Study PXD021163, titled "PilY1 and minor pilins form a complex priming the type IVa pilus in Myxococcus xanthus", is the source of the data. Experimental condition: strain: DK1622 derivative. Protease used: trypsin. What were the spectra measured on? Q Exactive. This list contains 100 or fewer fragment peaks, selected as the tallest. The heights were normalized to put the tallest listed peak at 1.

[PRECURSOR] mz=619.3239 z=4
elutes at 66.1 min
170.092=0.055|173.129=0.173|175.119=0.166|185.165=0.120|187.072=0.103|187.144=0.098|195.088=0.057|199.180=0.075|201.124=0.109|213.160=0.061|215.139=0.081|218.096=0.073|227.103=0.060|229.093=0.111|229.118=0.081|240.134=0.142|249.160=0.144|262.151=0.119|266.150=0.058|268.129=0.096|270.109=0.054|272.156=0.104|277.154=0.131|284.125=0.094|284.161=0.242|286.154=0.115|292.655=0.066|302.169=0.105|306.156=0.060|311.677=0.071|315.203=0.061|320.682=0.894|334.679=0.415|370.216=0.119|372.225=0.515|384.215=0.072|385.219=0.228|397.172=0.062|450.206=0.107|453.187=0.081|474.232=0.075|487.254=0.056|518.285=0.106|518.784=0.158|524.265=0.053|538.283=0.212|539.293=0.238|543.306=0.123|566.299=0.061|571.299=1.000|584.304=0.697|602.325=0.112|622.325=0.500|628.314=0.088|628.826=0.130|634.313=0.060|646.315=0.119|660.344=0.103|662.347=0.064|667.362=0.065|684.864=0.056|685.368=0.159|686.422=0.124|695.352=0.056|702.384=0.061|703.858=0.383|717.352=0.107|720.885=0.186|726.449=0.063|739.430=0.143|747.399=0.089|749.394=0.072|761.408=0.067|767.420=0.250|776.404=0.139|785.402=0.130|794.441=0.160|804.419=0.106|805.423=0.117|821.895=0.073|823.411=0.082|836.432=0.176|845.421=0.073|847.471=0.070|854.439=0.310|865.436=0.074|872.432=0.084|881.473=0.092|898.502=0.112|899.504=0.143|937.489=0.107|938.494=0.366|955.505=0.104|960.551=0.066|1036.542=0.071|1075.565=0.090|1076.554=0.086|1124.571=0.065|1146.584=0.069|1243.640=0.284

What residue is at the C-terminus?
That is lysine (K).

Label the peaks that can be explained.
571.299 = b4, 584.304 = y6, 372.225 = y4, 622.325 = y13²⁺, 334.679 = b5²⁺, 703.858 = y14²⁺, 938.494 = y10, 1243.640 = y13, 767.420 = b6, 284.161 = int(PVS), 385.219 = b3, 538.283 = y11²⁺, 794.441 = y8, 249.160 = int(LY-CO), 739.430 = a6, 277.154 = int(LY), 543.306 = a4, 286.154 = b4²⁺, 201.124 = y2-NH3, 450.206 = int(PAHGS), 937.489 = b8-H2O, 302.169 = int(STL), 955.505 = b8, 187.144 = int(TL-CO), 881.473 = y9, 1075.565 = y11, 215.139 = int(TL), 384.215 = b6²⁺, 1036.542 = y20-H2O²⁺, 1146.584 = y12, 292.655 = y6²⁺, 315.203 = y3, 566.299 = y6-H2O, 306.156 = int(PAH), 266.150 = int(PVS-H2O), 195.088 = int(HG), 487.254 = y5, 270.109 = int(PDG)

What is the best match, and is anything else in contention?
LRDWPVSTLYPAHGSPIPDGPAK
Chance of being right: 0.99

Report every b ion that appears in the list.
b3, b4, b5, b6 and b8.